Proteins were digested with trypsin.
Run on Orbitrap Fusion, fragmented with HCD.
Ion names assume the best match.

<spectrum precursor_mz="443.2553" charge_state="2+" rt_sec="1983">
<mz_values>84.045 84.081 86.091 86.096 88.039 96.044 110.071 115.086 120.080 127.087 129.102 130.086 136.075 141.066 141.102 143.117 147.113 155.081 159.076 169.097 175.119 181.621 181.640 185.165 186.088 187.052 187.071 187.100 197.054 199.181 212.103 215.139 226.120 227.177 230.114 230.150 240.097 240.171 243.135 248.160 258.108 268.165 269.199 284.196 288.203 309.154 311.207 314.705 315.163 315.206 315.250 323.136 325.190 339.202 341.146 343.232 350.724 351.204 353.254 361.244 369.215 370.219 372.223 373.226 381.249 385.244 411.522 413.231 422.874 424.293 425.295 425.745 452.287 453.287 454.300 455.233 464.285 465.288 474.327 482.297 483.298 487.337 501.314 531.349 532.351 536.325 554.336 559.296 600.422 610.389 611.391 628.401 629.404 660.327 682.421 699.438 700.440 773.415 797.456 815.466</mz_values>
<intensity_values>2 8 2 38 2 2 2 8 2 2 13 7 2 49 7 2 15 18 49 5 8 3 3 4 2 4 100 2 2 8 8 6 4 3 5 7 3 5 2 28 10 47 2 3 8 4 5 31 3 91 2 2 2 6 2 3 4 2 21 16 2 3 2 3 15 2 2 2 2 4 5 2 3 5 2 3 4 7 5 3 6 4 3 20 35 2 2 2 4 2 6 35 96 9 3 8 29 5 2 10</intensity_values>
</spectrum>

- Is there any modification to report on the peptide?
  No reportable modification.

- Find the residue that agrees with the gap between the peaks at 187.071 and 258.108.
  It works out to 71.037, which fits alanine (A) (residue mass 71.037).

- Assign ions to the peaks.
  m/z 147.113: y1
m/z 248.160: y2
m/z 361.244: y3
m/z 474.327: y4
m/z 531.349: y5
m/z 628.401: y6
m/z 314.705: y6++
m/z 699.438: y7
m/z 187.071: b2
m/z 258.108: b3
m/z 129.102: y1-H2O
m/z 130.086: y1-NH3
m/z 230.150: y2-H2O
m/z 343.232: y3-H2O
m/z 610.389: y6-H2O
m/z 240.097: b3-H2O
m/z 159.076: a2
m/z 230.114: a3
m/z 226.120: int(APG)
m/z 268.165: int(PGL)
m/z 284.196: int(GLI)
m/z 339.202: int(APGL)
m/z 341.146: int(DAPG)
m/z 381.249: int(PGLI)
m/z 385.244: int(GLIT)
m/z 482.297: int(PGLIT)
m/z 84.081: immonium K-NH3
m/z 86.096: immonium L/I
m/z 88.039: immonium D

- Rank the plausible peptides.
  ADAPGLITK, high

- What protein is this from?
  Allene oxide synthase, chloroplastic (CYP74A, Q96242), residues 237 to 245; the same sequence is also encoded elsewhere (other genes: 3).

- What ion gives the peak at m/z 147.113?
  m/z 147.113 is labelled y1, which refers to the last residue (K), charge 1+.

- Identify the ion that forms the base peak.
  The m/z 187.071 peak is b2, meaning the first 2 residues (AD), charge 1+.

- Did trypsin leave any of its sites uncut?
  None.